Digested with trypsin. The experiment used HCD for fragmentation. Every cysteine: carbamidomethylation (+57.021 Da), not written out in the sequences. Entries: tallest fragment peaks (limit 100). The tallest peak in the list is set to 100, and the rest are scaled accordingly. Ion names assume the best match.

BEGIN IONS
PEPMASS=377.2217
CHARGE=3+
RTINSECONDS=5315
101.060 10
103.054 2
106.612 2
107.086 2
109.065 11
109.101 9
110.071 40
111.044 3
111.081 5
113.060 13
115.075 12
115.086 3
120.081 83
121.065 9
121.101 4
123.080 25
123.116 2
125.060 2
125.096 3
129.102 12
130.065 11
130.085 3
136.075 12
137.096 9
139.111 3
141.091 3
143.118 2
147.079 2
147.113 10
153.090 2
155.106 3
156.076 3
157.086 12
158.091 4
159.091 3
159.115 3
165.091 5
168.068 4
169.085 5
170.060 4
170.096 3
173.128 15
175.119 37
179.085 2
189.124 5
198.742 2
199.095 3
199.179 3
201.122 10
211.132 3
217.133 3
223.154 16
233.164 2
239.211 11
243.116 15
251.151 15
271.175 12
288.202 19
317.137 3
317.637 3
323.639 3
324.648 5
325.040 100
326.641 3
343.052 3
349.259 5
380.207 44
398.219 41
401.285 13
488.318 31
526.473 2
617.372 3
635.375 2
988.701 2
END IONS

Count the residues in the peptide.
It has 9 residues.

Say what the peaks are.
175.119 is y1; 288.202 is y2; 401.285 is y3; 488.318 is y4; 251.151 is b2; 398.219 is b3; 158.091 is y1-NH3; 271.175 is y2-NH3; 617.372 is y5-H2O; 380.207 is b3-H2O; 223.154 is a2; 173.128 is int SL-CO; 201.122 is int SL; 110.071 is immonium H; 120.081 is immonium F

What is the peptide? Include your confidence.
HIFPFSLIR - confident